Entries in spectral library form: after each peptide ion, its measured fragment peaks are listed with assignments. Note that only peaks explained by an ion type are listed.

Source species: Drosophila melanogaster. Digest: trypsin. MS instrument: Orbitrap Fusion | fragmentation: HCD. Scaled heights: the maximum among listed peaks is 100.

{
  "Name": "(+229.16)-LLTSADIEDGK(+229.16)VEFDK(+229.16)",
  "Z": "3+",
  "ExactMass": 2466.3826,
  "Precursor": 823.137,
  "ions": [[120.081, 10, "imm. F"], [230.170, 100, "whole tag"], [315.260, 16, "a1"], [343.254, 26, "b1"], [376.275, 49, "y1"], [456.338, 16, "b2"], [638.369, 12, "y3"], [640.884, 28, "y7²⁺"], [641.384, 37, "y7²⁺ 13C"], [644.418, 6, "b4"], [698.396, 7, "y8²⁺"], [698.901, 7, "y8²⁺ 13C"], [767.409, 8, "y4"], [801.460, 14, "b11²⁺"], [819.457, 24, "y10²⁺"], [830.480, 18, "b6"], [866.482, 10, "y5"], [1187.626, 8, "b9"]]
}
Chance of being right: 99%

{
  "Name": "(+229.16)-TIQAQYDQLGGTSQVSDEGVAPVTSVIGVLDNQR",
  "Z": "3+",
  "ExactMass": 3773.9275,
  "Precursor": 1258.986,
  "ions": [[136.076, 15, "imm. Y"], [141.102, 8, "AP-CO internal"], [158.092, 7, "y1-NH3"], [169.097, 11, "AP internal"], [169.133, 25, "PV-CO internal"], [175.119, 49, "y1"], [197.128, 21, "PV internal"], [198.087, 8, "SQ-H2O internal"], [200.103, 9, "QA internal"], [216.098, 22, "SQ internal"], [228.133, 7, "QV internal"], [230.170, 18, "whole tag"], [245.076, 8, "DE internal"], [268.166, 6, "VAP internal"], [279.097, 7, "YD internal"], [280.165, 10, "PVT-H2O internal"], [298.176, 22, "PVT internal"], [302.098, 7, "DEG internal"], [303.177, 8, "y2"], [315.165, 8, "SQV internal"], [331.217, 20, "b1"], [385.208, 10, "PVTS internal"], [389.129, 7, "SDEG internal"], [400.194, 9, "y3-NH3"], [407.156, 9, "QYD internal"], [416.306, 7, "a2"], [417.220, 95, "y3"], [444.301, 33, "b2"], [532.247, 26, "y4"], [544.365, 8, "a3"], [572.360, 54, "b3"], [615.401, 7, "a4"], [643.397, 39, "b4"], [645.331, 48, "y5"], [743.460, 9, "a5"], [744.398, 10, "y6"], [771.456, 100, "b5"], [784.394, 6, "y7-NH3"], [801.420, 73, "y7"], [914.504, 45, "y8"], [934.517, 39, "b6"], [1013.576, 9, "y9"], [1049.545, 65, "b7"], [1100.603, 17, "y10"], [1149.609, 11, "a8"], [1177.604, 79, "b8"], [1201.652, 25, "y11"], [1202.654, 33, "y11 13C"], [1262.690, 7, "a9"], [1263.697, 9, "a9 13C"], [1290.689, 48, "b9"], [1347.707, 14, "b10"], [1348.706, 20, "b10 13C"], [1380.757, 9, "y13-NH3"], [1397.773, 88, "y13"], [1398.776, 95, "y13 13C"], [1404.728, 13, "b11"], [1451.792, 6, "y14-NH3"], [1468.811, 50, "y14"], [1469.813, 57, "y14 13C"], [1505.787, 8, "b12"], [1624.898, 8, "y16"], [1625.908, 11, "y16 13C"], [1720.875, 6, "b14"]]
}
Chance of being right: 99%

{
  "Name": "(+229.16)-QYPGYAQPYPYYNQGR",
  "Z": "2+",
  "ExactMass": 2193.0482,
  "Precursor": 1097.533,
  "ions": [[136.076, 12, "imm. Y"], [155.081, 5, "PG internal"], [158.092, 3, "y1-NH3"], [175.119, 11, "y1"], [200.103, 2, "AQ internal"], [215.113, 2, "y2-NH3"], [230.170, 48, "whole tag"], [232.140, 4, "y2"], [233.128, 14, "YP-CO internal"], [243.108, 2, "NQ internal"], [261.123, 18, "YP internal"], [318.145, 11, "YPG internal"], [330.233, 39, "a1"], [343.172, 2, "y3-NH3"], [358.228, 100, "b1"], [360.199, 5, "y3"], [389.181, 8, "QPY internal"], [406.172, 2, "YNQ internal"], [424.187, 6, "YPY internal"], [457.215, 8, "y4-NH3"], [474.241, 4, "y4"], [481.208, 2, "YPGY internal"], [493.297, 30, "a2"], [517.240, 9, "PGYAQ internal"], [521.239, 2, "PYPY internal"], [521.292, 47, "b2"], [538.230, 6, "PYYN internal"], [618.345, 2, "b3"], [620.276, 3, "y5-NH3"], [637.305, 6, "y5"], [666.289, 4, "PYYNQ internal"], [675.365, 10, "b4"], [800.367, 3, "y6"], [810.434, 12, "a5"], [837.387, 3, "y14²⁺"], [838.429, 16, "b5"], [880.394, 12, "y7-NH3"], [881.471, 4, "a6"], [897.420, 22, "y7"], [909.466, 17, "b6"], [1009.533, 7, "a7"], [1037.526, 23, "b7"], [1043.454, 2, "y8-NH3"], [1060.485, 6, "y8"], [1089.013, 3, "p-NH3²⁺"], [1140.510, 9, "y9-NH3"], [1157.535, 55, "y9"], [1268.561, 6, "y10-NH3"], [1269.642, 4, "a9"], [1285.591, 9, "y10"], [1297.638, 5, "b9"], [1356.632, 14, "y11"], [1519.695, 6, "y12"], [1576.714, 9, "y13"], [1656.748, 4, "y14-NH3"], [1673.768, 62, "y14"], [1836.831, 17, "y15"]]
}
Chance of being right: 99%

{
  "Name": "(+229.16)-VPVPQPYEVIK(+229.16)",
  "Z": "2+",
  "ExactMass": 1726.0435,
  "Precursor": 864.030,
  "ions": [[136.076, 7, "imm. Y"], [169.133, 8, "PV-CO internal"], [197.128, 6, "PV internal"], [198.123, 9, "PQ-CO internal"], [226.118, 23, "PQ internal"], [230.170, 100, "whole tag"], [233.129, 5, "PY-CO internal"], [261.123, 4, "PY internal"], [294.181, 3, "PVP internal"], [301.243, 56, "a1"], [329.238, 67, "b1"], [376.275, 26, "y1"], [390.165, 13, "PYE internal"], [422.240, 2, "PVPQ internal"], [426.291, 12, "b2"], [486.236, 2, "PQPY internal"], [489.234, 12, "PYEV internal"], [489.297, 6, "y6²⁺"], [489.360, 19, "y2"], [497.364, 9, "a3"], [525.360, 25, "b3"], [544.320, 5, "y7-H2O²⁺"], [588.427, 16, "y3"], [601.852, 3, "y8²⁺"], [602.318, 4, "PYEVI internal"], [615.276, 5, "PQPYE internal"], [714.346, 5, "PQPYEV internal"], [717.471, 11, "y4"], [750.468, 8, "b5"], [880.533, 4, "y5"], [959.577, 3, "y6-H2O"], [977.586, 68, "y6"], [1087.631, 2, "y7-H2O"], [1088.621, 5, "y7-NH3"], [1202.697, 42, "y8"], [1301.761, 3, "y9"], [1398.817, 17, "y10"]]
}
Chance of being right: 99%

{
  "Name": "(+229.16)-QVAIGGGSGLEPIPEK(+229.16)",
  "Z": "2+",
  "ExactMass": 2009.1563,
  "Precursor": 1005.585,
  "ions": [[230.170, 45, "whole tag"], [330.233, 12, "a1"], [358.228, 32, "b1"], [376.275, 27, "y1"], [429.303, 6, "a2"], [457.296, 29, "b2"], [528.334, 45, "b3"], [584.361, 4, "y3-H2O"], [602.371, 100, "y3"], [613.423, 6, "a4"], [641.418, 25, "b4"], [698.438, 10, "b5"], [715.454, 6, "y4"], [755.462, 4, "b6"], [812.509, 24, "y5"], [899.516, 9, "b8"], [923.541, 4, "y6-H2O"], [941.552, 4, "y6"], [956.538, 15, "b9"], [1069.621, 11, "b10"], [1170.666, 6, "a11"], [1198.663, 27, "b11"], [1295.712, 10, "b12"], [1369.752, 8, "y12"], [1408.809, 5, "b13"]]
}
Chance of being right: 99%

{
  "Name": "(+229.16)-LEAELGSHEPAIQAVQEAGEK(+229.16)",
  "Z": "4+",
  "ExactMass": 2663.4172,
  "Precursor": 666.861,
  "ions": [[110.071, 17, "imm. H"], [141.102, 3, "PA-CO internal"], [143.118, 4, "LG-CO internal"], [169.097, 9, "PA internal"], [171.113, 3, "LG internal"], [187.071, 4, "GE internal"], [200.103, 2, "QA internal"], [228.134, 5, "VQ internal"], [230.113, 4, "QE-CO internal"], [230.169, 21, "whole tag"], [240.097, 2, "QE-H2O internal"], [258.108, 9, "QE internal"], [267.109, 3, "HE internal"], [282.180, 5, "PAI internal"], [299.171, 2, "QAV internal"], [311.135, 2, "QEA-H2O internal"], [329.145, 4, "QEA internal"], [376.275, 31, "y1"], [410.239, 7, "PAIQ internal"], [436.738, 6, "y6-H2O²⁺"], [472.297, 3, "b2"], [481.277, 5, "PAIQA internal"], [505.318, 13, "y2"], [524.784, 6, "b8-H2O²⁺"], [533.789, 21, "b8²⁺"], [543.333, 2, "b3"], [544.328, 2, "y3-H2O"], [562.339, 52, "y3"], [589.308, 2, "b9-H2O²⁺"], [598.310, 84, "b9²⁺"], [615.366, 10, "y4-H2O"], [633.376, 32, "y4"], [646.837, 36, "b10²⁺"], [672.375, 14, "b4"], [682.355, 100, "b11²⁺"], [738.897, 44, "b12²⁺"], [744.412, 4, "y5-H2O"], [762.418, 21, "y5"], [785.460, 5, "b5"], [802.926, 32, "b13²⁺"], [838.445, 22, "b14²⁺"], [842.483, 9, "b6"], [887.981, 2, "b15²⁺"], [890.476, 11, "y6"], [901.518, 4, "a7"], [911.505, 5, "b7-H2O"], [929.513, 19, "b7"], [1038.578, 3, "a8"], [1066.572, 8, "b8"], [1167.617, 5, "a9"], [1195.611, 24, "b9"]]
}
Chance of being right: 99%